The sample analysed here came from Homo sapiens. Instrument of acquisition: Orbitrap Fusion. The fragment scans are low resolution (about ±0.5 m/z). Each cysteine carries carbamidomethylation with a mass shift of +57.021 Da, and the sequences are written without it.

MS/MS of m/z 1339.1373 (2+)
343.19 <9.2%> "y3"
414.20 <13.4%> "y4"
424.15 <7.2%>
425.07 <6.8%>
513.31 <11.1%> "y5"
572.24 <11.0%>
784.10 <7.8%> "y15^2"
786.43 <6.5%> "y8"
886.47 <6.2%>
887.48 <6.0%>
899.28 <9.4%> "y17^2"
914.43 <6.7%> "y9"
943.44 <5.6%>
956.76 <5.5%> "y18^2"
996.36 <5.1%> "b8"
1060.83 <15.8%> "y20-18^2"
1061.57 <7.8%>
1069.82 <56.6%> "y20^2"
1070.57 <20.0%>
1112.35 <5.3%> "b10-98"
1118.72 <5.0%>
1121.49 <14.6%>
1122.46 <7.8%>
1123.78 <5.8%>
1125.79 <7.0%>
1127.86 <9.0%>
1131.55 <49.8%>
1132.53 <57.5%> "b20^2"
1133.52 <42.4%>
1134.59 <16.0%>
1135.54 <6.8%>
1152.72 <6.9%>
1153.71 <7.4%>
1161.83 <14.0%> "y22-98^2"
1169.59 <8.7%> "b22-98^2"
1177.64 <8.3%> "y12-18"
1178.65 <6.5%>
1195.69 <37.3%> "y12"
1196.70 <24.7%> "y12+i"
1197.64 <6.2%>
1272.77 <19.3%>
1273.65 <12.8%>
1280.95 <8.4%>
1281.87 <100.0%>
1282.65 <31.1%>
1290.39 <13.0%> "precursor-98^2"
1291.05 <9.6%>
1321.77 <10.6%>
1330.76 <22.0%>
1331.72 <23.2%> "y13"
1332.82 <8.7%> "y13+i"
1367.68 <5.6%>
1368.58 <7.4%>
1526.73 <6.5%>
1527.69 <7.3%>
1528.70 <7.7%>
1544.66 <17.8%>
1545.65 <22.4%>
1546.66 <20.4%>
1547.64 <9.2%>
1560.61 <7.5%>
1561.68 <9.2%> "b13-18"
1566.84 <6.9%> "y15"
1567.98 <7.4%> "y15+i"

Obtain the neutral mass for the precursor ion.
It comes to 2676.260 Da, via (m/z − 1.00728) × 2.

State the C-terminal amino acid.
K, lysine.

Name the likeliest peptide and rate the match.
{"QES[+79.9663]DPEDDDVK[+8.0142]K[+8.0142]PALQSSVVATSK[+8.0142]": "very high"}

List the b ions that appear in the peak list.
b8 and b20.

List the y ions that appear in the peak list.
y3, y4, y5, y8, y9, y12, y13, y15, y17, y18 and y20.

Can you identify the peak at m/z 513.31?
Peak at m/z 513.31, assigned y5: the last 5 residues (VATSK), charge 1+.